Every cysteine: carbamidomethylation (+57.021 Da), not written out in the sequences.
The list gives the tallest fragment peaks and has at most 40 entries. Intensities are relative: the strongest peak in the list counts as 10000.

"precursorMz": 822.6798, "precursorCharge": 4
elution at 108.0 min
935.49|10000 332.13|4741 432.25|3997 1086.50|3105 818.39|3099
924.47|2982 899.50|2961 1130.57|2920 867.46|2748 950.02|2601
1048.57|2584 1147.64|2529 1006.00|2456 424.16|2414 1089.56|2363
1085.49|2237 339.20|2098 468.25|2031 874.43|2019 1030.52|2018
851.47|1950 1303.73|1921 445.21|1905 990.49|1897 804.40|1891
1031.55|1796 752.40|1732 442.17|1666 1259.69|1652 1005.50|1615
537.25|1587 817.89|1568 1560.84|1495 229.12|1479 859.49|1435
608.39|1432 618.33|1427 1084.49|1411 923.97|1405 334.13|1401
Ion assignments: 935.49 [y8]; 468.25 [y8++]; 1048.57 [y9 +I]; 1147.64 [y10 +V]; 1303.73 [y12 +GV]; 1560.84 [y15 +GEA]; 950.02 [y18++ +PIQ]; 867.46 [b9]; 1030.52 [b10 +Y]; 1031.55 [y9-NH3]; 339.20 [int(PIQ)]
Ranked matches:
1) ALQDPTVAAYMVEPIQGEAGVVIPDDGYLKK [0.90]
Mods: none
Precursor mass error: +3.2 ppm
Intensity explained: 34%
Bond coverage: 8 of 30
Observed mass: 3286.690 Da
Residues whose order the peaks leave open: A1-A9, M11-E13, P14-Q16, G17-A19, G20-V21, P24-K31

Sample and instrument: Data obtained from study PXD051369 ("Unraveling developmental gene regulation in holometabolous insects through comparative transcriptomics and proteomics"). Species sampled: Bombyx mori. Recorded for this sample: material: whole animal; time: pupa, day 3 post-pupation; stage: pupa. The protease used was trypsin. Fragmentation by HCD; spectra measured on Orbitrap Exploris 480.